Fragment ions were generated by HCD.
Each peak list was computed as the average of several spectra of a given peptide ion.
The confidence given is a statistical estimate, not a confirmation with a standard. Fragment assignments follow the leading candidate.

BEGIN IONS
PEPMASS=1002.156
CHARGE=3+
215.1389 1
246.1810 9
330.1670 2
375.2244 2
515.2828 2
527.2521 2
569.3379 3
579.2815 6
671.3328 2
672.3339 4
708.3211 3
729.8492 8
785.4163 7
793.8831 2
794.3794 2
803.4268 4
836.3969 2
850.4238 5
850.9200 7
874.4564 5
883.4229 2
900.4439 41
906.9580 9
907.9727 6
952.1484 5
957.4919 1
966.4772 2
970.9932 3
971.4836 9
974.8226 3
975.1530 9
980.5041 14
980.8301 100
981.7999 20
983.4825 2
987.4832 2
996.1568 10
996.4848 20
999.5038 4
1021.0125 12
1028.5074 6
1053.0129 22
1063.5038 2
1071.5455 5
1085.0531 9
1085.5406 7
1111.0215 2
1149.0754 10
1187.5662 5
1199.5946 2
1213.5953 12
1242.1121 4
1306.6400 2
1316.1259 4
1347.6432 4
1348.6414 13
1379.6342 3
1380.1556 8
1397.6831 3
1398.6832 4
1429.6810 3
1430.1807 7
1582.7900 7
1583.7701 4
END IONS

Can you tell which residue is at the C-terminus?
Lysine [K].

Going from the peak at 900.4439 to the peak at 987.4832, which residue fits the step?
Spacing 87.0393 -> serine (S), residue mass 87.0320.

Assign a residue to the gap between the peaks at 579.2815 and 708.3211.
The interval measures 129.0396 and matches glutamate (E), residue mass 129.0426.

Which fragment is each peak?
y2 at 246.1810; internal IES at 330.1670; y3 at 375.2244; y5-CH4SO at 515.2828; b5 at 569.3379; y5 at 579.2815; b12^2+ at 672.3339; y6 at 708.3211; b13^2+ at 729.8492; b7 at 785.4163; b14^2+ at 793.8831; b14^2+ M+1 at 794.3794; y7 at 836.3969; b15^2+ at 850.4238; b15^2+ M+1 at 850.9200; b8-NH3 at 883.4229; b8 at 900.4439; b16^2+ at 906.9580; b17^2+ at 971.4836; p-CH4SO^3+ at 980.8301; b9 at 987.4832; p-H2O^3+ at 996.1568; p-NH3^3+ at 996.4848; y9-CH4SO at 999.5038; y18-CH4SO^2+ at 1021.0125; b18^2+ at 1028.5074; y18^2+ at 1053.0129; y9 at 1063.5038; b19^2+ at 1085.0531; b19^2+ M+1 at 1085.5406; b20^2+ at 1149.0754; b11 at 1187.5662; b21^2+ at 1213.5953; b22^2+ at 1242.1121; b23-H2O^2+ at 1306.6400; b24^2+ at 1380.1556; b25^2+ at 1429.6810; b25^2+ M+1 at 1430.1807

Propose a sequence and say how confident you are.
RAVIESEN(deam)SAERDQLLENLQEGM(ox)EVK - near certain

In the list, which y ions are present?
y2, y3, y5, y6, y7, y9 and y18.

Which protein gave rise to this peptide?
Small ribosomal subunit protein bS1 (rpsA, P0AG67), residues 171 to 196.

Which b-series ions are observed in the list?
b5, b7, b8, b9, b11, b12, b13, b14, b15, b16, b17, b18, b19, b20, b21, b22, b24 and b25.

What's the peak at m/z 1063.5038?
It is y9 at m/z 1063.5038: the last 9 residues (NLQEGMEVK), charge 1+.